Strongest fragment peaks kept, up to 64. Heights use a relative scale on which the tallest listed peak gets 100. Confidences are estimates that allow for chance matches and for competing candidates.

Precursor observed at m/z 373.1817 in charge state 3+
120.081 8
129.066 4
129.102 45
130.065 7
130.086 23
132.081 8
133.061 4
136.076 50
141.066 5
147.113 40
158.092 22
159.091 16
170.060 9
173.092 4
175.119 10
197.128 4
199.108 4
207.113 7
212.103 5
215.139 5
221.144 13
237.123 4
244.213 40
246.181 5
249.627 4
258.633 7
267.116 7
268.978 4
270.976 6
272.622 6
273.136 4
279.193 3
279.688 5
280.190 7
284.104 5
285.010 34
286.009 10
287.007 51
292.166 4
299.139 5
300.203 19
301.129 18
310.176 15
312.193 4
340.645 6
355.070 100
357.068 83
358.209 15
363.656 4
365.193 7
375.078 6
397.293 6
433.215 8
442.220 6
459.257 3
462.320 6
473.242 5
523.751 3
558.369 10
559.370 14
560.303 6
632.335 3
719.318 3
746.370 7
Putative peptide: AYHTATYYK
Probability: 99%
Other possibilities: none close
Modified residues: none | Bonds covered: 6 of 8 | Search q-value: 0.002 | From protein: Protein kinase, putative (EHI_140320, C4M480) | Position in protein: 87-95 | Organism: Entamoeba histolytica | Precursor neutral mass: 1116.523 Da | Order taken from the database: T4-T6
Explained peaks:
| m/z | ion |
|---|---|
| 129.102 | y(1)-H2O |
| 130.086 | y(1)-NH3 |
| 136.076 | imm. Y |
| 147.113 | y(1) |
| 207.113 | a(2) |
| 237.123 | y(3)++ |
| 292.166 | y(2)-H2O |
| 310.176 | y(2) |
| 433.215 | y(7)-H2O++ |
| 442.220 | y(7)++ |
| 473.242 | y(3) |
| 523.751 | y(8)++ |
| 746.370 | y(6) |

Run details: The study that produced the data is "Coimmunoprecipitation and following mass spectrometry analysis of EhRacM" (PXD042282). The specimen is from Entamoeba histolytica HM-1:IMSS. Conditions of this sample: strain: HM-1:IMSS; material: trophozoites; genotype: HA-EhRacM overexpression; treatment: DSP crosslinking; medium: BIS medium; extract: anti-HA co-immunoprecipitation eluate. Enzyme: trypsin. Tandem mass spectra were obtained on Orbitrap Fusion Lumos.